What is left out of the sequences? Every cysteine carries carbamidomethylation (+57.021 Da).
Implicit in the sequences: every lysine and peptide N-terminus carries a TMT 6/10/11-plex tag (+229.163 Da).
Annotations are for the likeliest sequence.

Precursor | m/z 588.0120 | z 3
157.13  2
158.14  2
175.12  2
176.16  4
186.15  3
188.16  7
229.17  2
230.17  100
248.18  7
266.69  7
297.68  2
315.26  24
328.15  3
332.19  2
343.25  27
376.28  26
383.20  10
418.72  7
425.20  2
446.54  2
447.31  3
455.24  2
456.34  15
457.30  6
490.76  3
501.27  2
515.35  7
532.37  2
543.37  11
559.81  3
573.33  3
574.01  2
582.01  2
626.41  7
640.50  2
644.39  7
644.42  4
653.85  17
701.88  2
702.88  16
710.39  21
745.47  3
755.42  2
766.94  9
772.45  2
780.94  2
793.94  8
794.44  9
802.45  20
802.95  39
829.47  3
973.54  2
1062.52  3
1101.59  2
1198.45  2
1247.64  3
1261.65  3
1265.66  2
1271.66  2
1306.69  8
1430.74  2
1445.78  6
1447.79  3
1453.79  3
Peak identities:
| m/z | ion |
|---|---|
| 230.17 | tag ion |
| 266.69 | y2^2 |
| 315.26 | a1 |
| 343.25 | b1 |
| 376.28 | y1 |
| 456.34 | b2 |
| 515.35 | y2-17 |
| 532.37 | y2 |
| 543.37 | b3 |
| 559.81 | y8^2 |
| 582.01 | prec-18^3 |
| 626.41 | b4-18 |
| 644.39 | y3-17 |
| 644.42 | b4 |
| 653.85 | y10^2 |
| 701.88 | y11-17^2 |
| 710.39 | y11^2 |
| 745.47 | b5 |
| 772.45 | y4-17 |
| 829.47 | y5-17 |
| 973.54 | b8 |
| 1306.69 | y10 |
Peptide: IISTTNGGQERK
Posterior probability: 99%
Modifications: only the fixed ones | Calculated mass: 1761.0150 Da | Matched intensity: 58% | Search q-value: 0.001 | From protein: Amine oxidase [flavin-containing] B (MAOB, P27338) | Location: 198-209 | Observed mass: 1761.014 Da | Stretches of unproven order: N6-G8, Q9-E10

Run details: Biological source: Homo sapiens. The sample: material: lung tissue; clinical group: never-smoker lung adenocarcinoma without EGFR or ALK alteration; extract: tryptic peptides, high-pH reversed-phase fraction, global proteome; fraction: 11. Digest: trypsin. The fragmentation method was HCD, and the measurements were made on Q Exactive.